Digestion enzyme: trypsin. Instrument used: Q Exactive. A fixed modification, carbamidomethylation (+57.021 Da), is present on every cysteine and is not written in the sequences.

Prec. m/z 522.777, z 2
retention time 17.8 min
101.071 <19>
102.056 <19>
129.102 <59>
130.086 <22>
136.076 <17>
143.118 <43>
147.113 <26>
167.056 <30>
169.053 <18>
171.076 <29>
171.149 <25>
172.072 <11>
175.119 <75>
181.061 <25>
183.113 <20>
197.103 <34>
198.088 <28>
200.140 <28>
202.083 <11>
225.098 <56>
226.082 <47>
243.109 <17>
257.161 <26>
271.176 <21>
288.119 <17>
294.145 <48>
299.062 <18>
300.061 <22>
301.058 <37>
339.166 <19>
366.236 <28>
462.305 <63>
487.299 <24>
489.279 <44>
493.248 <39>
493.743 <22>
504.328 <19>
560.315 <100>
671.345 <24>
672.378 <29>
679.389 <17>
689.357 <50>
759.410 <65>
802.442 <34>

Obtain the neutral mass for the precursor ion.
Neutral mass: 1043.539 Da; formula: (m/z − 1.00728) × 2.

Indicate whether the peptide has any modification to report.
No, nothing to report.

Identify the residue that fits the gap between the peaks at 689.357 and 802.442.
The observed gap, 113.085, agrees with the residue mass of leucine or isoleucine (L/I), 113.084.

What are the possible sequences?
QNLEASNIR
Match probability: 0.99

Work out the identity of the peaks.
y5+ = 560.315 | y1+ = 175.119 | b2-H2O+ = 225.098 | y6+ = 689.357 | b2-NH3+ = 226.082 | y4+ = 489.279 | y7+ = 802.442 | y6-H2O+ = 671.345 | y2-NH3+ = 271.176 | a1+ = 101.071 | imm(E) = 102.056 | b3-NH3+ = 339.166 | int. EAS = 288.119 | b2+ = 243.109

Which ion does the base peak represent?
The peak at m/z 560.315 is the ion y5+, which here means the last 5 residues (ASNIR), charge 1+.